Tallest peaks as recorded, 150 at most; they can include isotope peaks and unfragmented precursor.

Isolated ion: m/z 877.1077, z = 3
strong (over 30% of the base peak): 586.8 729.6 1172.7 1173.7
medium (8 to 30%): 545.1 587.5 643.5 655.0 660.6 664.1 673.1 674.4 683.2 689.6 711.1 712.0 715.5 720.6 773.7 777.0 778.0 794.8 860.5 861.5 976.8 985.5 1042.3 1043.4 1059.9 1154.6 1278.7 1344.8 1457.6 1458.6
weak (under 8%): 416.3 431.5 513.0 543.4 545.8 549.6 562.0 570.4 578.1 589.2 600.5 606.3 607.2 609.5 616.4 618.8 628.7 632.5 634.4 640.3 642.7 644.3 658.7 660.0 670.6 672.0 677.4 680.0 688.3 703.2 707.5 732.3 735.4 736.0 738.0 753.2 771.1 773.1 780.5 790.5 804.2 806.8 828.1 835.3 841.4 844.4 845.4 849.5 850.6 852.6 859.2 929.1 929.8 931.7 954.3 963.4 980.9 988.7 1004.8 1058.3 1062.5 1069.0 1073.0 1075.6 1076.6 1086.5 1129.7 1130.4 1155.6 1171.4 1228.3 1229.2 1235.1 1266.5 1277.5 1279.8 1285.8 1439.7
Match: EVIEHYTGISSQIPSGSAIDEQLR
Match probability: 0.99
Calculated mass: 2628.3031 Da
Precursor error: -0.7 ppm
Intensity explained: 46%
Bond coverage: 8 of 23
Measured neutral mass: 2628.301 Da
Order not fixed by the main ion series: E1-I9, S10-Q12, S15-S17, A18-I19, Q22-R24
Peak labels: y11+ (1172.7); b13++ (729.6); y11+ isotope (1173.7); y11++ (586.8); y20+++ or b13-H2O++ (720.6); b13+ (1457.6); b13+ isotope (1458.6); b9+ (1042.3); y12++ (643.5); b9+ isotope (1043.4); b19++ (985.5); b12++ (673.1); b12+ (1344.8); y4+ (545.1); y11-H2O+ (1154.6); b14++ (778.0); y15++ (794.8); y3+ (416.3); y7+ (844.4)

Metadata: Organism: Oryza sativa. Experimental condition: material: undifferentiated cultured cells; extract: tryptic digest. Peptides were produced with trypsin as the protease. The instrument used was LTQ Orbitrap. Fragments were measured at unit resolution, so match them within 0.5 m/z.